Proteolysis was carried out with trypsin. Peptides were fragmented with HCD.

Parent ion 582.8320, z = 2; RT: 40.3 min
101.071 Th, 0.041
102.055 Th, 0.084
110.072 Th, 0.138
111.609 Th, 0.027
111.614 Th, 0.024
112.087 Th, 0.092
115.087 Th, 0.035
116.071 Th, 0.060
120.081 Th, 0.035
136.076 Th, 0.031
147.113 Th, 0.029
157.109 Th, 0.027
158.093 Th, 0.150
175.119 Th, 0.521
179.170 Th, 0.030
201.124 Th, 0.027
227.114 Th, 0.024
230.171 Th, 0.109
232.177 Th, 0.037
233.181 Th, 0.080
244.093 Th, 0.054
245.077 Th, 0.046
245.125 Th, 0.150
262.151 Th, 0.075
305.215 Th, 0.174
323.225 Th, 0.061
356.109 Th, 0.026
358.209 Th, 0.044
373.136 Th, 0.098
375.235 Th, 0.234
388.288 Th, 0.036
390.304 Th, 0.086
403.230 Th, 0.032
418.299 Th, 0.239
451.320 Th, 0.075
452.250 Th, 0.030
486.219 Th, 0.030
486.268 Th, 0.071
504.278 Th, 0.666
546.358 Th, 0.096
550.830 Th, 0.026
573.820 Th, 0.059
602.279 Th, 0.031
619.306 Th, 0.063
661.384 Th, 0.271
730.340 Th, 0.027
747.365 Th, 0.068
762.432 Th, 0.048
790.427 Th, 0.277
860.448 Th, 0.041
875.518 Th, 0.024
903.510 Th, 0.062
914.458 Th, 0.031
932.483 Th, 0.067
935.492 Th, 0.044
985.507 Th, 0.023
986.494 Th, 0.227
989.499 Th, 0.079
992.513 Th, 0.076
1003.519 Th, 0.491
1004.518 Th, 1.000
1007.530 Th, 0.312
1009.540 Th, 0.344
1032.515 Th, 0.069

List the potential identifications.
[TMTpro]-IQDELSR
Conf.: almost certain

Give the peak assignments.
y1 +R (175.119), y2 +S (262.151), y3 +L (375.235), y4 +E (504.278), y5 +D (619.306), y6 +Q (747.365), b1 +[TMTpro]-I (418.299), b2 +Q (546.358), b3 +D (661.384), b4 +E (790.427), b5 +L (903.510), y1-H2O (157.109), y1-NH3 (158.093), y2-NH3 (245.125), y3-NH3 (358.209), y4-H2O (486.268), y5-NH3 (602.279), y6-NH3 (730.340), a1 (390.304), a4 (762.432), a5 (875.518), internal-LS (201.124), internal-QD (244.093), internal-DE (245.077), internal-QDE (373.136), internal-QDEL (486.219), imm(Q) (101.071), imm(E) (102.055), imm(R-NH3) (112.087), intact tag (305.215)

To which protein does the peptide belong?
Protein FAM89A (FAM89A, Q96GI7, Homo sapiens), residues 60 to 66 (shared; other genes: 1).

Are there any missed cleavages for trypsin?
Zero.

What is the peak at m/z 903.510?
The peak at m/z 903.510 is b5: the first 5 residues (IQDEL), charge 1+.